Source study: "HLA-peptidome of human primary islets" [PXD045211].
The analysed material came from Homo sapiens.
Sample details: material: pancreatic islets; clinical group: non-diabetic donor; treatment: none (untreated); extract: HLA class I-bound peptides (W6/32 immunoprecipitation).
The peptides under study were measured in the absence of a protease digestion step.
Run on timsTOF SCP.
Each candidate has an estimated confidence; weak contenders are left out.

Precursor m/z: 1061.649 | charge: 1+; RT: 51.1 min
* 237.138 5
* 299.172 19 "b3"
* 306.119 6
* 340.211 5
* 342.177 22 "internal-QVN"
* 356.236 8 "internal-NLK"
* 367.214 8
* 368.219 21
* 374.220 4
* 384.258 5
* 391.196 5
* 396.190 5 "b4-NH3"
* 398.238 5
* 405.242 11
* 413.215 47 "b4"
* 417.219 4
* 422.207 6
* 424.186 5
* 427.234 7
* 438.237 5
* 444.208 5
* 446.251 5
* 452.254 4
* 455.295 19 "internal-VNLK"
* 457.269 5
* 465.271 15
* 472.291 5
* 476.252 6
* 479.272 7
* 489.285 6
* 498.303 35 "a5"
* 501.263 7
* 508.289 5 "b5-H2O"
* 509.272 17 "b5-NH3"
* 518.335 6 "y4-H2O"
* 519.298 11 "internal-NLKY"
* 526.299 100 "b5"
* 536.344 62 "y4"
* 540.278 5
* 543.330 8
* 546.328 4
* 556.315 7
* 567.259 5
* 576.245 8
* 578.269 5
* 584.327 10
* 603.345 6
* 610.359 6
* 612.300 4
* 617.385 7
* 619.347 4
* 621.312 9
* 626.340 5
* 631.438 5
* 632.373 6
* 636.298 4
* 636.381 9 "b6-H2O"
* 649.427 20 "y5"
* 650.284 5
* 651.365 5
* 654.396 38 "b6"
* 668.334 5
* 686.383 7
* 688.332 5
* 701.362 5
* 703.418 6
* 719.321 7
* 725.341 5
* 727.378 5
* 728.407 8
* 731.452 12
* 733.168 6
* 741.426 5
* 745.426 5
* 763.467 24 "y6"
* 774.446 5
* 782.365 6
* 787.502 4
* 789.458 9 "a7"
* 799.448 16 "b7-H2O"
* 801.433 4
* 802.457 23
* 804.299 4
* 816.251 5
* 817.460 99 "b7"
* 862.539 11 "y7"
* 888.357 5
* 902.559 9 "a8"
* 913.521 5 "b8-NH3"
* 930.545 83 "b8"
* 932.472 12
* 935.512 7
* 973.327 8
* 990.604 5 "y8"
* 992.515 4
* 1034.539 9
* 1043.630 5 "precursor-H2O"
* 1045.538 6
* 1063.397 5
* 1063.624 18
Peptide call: AQVNLKYLL - very high
Bond coverage: 8 of 8; Protein match: Poly [ADP-ribose] polymerase 1 (PARP1, P09874); Protein positions: 995-1003; Observed mass: 1060.642 Da